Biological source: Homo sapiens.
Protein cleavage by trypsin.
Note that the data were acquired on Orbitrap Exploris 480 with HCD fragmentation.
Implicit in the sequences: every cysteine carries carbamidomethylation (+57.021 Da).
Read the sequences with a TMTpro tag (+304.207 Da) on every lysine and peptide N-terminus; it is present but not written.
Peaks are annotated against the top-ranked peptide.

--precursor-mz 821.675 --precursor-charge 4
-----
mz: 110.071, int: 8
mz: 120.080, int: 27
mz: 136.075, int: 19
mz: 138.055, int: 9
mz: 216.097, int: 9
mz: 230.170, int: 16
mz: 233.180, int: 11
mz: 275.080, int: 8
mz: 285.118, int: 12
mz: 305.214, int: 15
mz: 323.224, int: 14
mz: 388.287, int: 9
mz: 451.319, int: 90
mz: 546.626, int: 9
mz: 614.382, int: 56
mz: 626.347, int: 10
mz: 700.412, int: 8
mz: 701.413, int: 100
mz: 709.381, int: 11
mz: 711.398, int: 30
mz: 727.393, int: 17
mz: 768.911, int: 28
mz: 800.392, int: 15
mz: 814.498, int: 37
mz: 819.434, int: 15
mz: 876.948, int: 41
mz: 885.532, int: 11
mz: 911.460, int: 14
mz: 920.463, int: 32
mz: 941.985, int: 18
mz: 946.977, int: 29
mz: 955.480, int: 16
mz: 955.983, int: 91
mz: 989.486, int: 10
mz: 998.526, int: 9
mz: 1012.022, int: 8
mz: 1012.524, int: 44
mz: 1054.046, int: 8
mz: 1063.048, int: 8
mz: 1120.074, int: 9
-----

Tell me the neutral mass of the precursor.
A neutral mass of 3282.671 Da follows from (m/z − 1.00728) × 4.

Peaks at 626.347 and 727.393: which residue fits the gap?
A gap of 101.046 fits threonine (T), residue mass 101.048.

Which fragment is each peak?
701.413 y3 | 955.983 b12^2+ | 451.319 y1 | 614.382 y2 | 1012.524 b13^2+ | 876.948 b10^2+ | 814.498 y4 | 920.463 b11^2+ | 711.398 b7^2+ | 946.977 b12-18^2+ | 768.911 b8^2+ | 120.080 immonium F | 136.075 immonium Y | 727.393 b4 | 305.214 tag ion | 819.434 b9^2+ | 911.460 b11-18^2+ | 885.532 y5 | 709.381 b4-18 | 989.486 b6 | 626.347 b3 | 1120.074 b15^2+ | 216.097 int(TN) | 1063.048 b14^2+ | 1054.046 b14-18^2+ | 275.080 int(NC)

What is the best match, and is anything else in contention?
  SFSTFDKDTDSAITNCALSYK (very strong, 99%)

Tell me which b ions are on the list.
b3, b4, b6, b7, b8, b9, b10, b11, b12, b13, b14 and b15.

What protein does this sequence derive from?
Tenascin (TNC, P24821), residues 2121 to 2141.